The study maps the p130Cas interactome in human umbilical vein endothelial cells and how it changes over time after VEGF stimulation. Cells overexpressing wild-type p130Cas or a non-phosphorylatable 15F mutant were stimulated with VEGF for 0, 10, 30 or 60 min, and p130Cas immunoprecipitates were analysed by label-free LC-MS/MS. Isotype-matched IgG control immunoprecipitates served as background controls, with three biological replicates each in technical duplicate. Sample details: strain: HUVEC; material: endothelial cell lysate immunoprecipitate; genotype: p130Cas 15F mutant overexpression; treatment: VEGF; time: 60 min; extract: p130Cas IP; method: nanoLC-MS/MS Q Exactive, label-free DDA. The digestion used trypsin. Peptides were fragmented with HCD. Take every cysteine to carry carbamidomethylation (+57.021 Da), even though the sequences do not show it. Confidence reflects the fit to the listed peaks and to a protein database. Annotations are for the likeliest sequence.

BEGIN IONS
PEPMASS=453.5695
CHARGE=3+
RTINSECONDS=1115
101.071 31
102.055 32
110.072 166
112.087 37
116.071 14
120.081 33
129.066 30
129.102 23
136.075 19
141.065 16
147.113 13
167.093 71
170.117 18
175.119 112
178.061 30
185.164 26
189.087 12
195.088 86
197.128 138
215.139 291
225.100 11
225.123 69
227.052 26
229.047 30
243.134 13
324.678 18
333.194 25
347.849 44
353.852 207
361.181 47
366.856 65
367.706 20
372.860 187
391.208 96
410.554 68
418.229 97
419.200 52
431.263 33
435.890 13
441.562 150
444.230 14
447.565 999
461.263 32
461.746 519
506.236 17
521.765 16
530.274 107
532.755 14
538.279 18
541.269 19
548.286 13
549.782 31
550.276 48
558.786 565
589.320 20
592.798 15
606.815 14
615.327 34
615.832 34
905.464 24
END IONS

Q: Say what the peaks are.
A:
Q immonium: 101.071
a1: 102.055
H immonium: 110.072
R-NH3 immonium: 112.087
F immonium: 120.081
internal GH-CO: 167.093
y1: 175.119
internal ST: 189.087
internal GH: 195.088
a2: 215.139
b2-H2O: 225.123
b2: 243.134
y8^3: 353.852
y5^2: 367.706
y9^3: 372.860
y10^3: 410.554
y6^2: 418.229
b4-H2O: 419.200
precursor-H2O^3: 447.565
y3-NH3: 461.263
y7^2: 461.746
b5-H2O: 506.236
y8-NH3^2: 521.765
y8^2: 530.274
y9-H2O^2: 549.782
y9-NH3^2: 550.276
y9^2: 558.786
y4-NH3: 589.320
b10^2: 592.798
y10-NH3^2: 606.815
y10^2: 615.327
y10^2 isotope: 615.832
y7-NH3: 905.464

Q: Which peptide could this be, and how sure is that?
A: ELGHSTQQFRR
Assignment confidence: 0.99
Other possibilities: n/a